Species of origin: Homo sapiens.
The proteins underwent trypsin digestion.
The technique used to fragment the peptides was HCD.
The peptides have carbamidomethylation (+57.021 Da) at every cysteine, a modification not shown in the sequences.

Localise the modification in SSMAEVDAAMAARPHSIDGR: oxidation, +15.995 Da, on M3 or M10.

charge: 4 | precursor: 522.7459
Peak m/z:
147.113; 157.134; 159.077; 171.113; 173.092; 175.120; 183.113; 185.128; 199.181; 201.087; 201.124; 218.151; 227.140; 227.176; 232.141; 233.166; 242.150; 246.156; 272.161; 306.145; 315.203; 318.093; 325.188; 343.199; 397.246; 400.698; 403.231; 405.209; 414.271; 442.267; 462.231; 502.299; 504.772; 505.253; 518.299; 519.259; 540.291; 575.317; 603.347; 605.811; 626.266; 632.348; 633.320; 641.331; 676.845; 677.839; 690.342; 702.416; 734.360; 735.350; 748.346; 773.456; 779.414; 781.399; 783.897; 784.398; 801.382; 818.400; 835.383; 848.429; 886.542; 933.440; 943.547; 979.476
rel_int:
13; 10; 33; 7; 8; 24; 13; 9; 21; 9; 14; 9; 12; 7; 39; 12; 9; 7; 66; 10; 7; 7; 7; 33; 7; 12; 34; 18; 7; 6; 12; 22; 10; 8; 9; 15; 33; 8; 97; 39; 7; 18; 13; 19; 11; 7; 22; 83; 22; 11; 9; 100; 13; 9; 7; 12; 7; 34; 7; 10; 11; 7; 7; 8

Position of the modification: M3. Written out: SSM[Oxidation]AEVDAAMAARPHSIDGR. Judged by y11^2 at 605.811, y12^2 at 641.331 and y14^2 at 734.360, the fit is to M3 and not to M10.

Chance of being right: 0.99
Assigned peaks: y1 (175.120); y2 (232.141); y9^2 (504.772); y10^2 (540.291); y11^2 (605.811); y12^2 (641.331); y13^2 (676.845); y14^2 (734.360); y7 (781.399); y15^2 (783.897); y15^2 13C (784.398)